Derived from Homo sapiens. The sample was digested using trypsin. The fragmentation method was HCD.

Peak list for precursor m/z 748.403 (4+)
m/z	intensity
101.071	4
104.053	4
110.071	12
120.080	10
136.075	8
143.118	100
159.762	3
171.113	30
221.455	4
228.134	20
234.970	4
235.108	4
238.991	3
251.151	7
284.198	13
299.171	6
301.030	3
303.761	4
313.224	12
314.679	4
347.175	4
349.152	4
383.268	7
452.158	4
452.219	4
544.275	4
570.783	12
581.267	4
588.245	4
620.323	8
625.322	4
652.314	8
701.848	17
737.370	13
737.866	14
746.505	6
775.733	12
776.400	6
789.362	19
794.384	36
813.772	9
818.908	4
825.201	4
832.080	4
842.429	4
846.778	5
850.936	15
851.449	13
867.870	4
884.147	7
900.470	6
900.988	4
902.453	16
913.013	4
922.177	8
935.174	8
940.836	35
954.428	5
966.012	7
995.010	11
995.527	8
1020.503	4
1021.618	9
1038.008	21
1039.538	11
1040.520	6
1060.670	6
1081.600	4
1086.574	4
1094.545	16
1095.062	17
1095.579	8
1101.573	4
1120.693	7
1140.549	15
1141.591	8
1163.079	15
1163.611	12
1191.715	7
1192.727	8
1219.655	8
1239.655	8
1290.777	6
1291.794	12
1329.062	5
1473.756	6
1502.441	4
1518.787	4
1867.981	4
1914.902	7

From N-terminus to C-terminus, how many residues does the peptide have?
Length: 27 residues.

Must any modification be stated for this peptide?
None to report.

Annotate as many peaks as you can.
452.219 → y3
581.267 → y4
652.314 → y5
789.362 → y6
902.453 → y7
347.175 → y8 3+
1140.549 → y9
570.783 → y9 2+
620.323 → y10 2+
701.848 → y11 2+
737.370 → y12 2+
794.384 → y13 2+
850.936 → y14 2+
900.470 → y15 2+
1038.008 → y18 2+
1094.545 → y19 2+
1163.079 → y20 2+
775.733 → y20 3+
884.147 → y23 3+
940.836 → y25 3+
171.113 → b2
228.134 → b3
1060.670 → b11
1191.715 → b12
1290.777 → b13
842.429 → y14-NH3 2+
143.118 → a2
235.108 → internal AY
251.151 → internal LH
284.198 → internal GLL
299.171 → internal LNA
349.152 → internal NAY
383.268 → internal VGLL
104.053 → imm(M)
110.071 → imm(H)
136.075 → imm(Y)
737.866 → y12 2+ isotope
1192.727 → b12 isotope

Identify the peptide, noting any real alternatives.
AVGLLVLHLSGMVLNAYVTHLHAEYNR
Estimated confidence: very strong, 99%